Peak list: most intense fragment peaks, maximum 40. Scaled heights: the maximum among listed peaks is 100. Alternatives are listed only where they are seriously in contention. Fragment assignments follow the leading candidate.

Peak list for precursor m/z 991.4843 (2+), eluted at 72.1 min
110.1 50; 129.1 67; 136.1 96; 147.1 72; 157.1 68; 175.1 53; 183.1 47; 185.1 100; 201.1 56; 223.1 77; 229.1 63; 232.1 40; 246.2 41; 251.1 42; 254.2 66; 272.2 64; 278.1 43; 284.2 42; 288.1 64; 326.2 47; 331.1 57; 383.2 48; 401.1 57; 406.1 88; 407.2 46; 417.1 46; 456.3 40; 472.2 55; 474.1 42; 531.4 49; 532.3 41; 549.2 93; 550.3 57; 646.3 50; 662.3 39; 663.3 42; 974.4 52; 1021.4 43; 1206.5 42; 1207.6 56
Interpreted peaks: 147.1 y1 | 246.2 y2 | 406.1 y3 | 662.3 y5 | 1206.5 y11 | 185.1 b2 | 272.2 b3 | 663.3 b6 | 129.1 y1-H2O | 254.2 b3-H2O | 646.3 b6-NH3 | 157.1 a2 | 549.2 y4 or b5 | 136.1 immonium Y
Candidate peptides:
#1 ALSYNNIADTDAALE(me)C(cam)VK | strong
Monoisotopic mass: 1980.9463 Da
Mass error: +3.9 ppm
Precursor neutral mass: 1980.954 Da

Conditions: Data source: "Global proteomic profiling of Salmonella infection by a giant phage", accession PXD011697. The sample was taken from Salmonella phage SPN3US. The sample: material: cells; medium: M9CA medium with glucose. Protease: trypsin. The instrument was Orbitrap Fusion Lumos. Low-resolution MS/MS; allow 0.5 m/z on fragment masses.